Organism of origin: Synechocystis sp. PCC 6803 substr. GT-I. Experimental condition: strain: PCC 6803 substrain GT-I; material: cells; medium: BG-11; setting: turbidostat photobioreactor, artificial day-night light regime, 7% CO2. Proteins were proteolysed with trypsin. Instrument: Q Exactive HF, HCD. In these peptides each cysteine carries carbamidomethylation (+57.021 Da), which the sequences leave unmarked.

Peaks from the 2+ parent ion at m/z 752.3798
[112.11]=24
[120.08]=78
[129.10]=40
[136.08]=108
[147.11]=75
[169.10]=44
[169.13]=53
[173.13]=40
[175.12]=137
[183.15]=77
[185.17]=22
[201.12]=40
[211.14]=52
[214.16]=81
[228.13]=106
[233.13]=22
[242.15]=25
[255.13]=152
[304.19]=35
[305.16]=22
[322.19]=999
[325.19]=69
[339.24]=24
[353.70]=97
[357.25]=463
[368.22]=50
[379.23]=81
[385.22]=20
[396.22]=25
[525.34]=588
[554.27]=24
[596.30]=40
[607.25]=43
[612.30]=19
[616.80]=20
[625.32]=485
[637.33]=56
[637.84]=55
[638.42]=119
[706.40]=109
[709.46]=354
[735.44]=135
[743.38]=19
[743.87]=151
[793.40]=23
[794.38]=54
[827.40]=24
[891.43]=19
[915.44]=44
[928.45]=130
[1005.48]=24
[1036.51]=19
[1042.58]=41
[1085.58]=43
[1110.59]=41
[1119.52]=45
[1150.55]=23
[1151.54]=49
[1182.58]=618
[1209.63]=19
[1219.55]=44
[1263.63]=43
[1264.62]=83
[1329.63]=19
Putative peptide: [Delta:H(2)C(2)]-IDLNNSDIRDFR
How sure: 85%
Lower-ranked matches: other (confidence 15%)
Modified residues: an acetaldehyde adduct on the N-terminus | Explained intensity: 47% | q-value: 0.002 | Protein's organism: Synechocystis sp. | Residues the ladder does not order: I1-D2, S6-D7, I8-D10
Peaks accounted for:
y1 +R 175.12
y2 +F 322.19
y5 +IRD 706.40
y10++ 625.32
b2 +[Delta:H(2)C(2)]-ID 255.13
b3 +L 368.22
b5 +NN 596.30
b10 1182.58
y2-NH3 305.16
y7-NH3 891.43
y8-NH3 1005.48
y9-NH3 1119.52
y10-NH3++ 616.80
a1 112.11
prec-H2O++ 743.38
prec-NH3++ 743.87
internal LN 228.13
internal DIR 385.22
imm F 120.08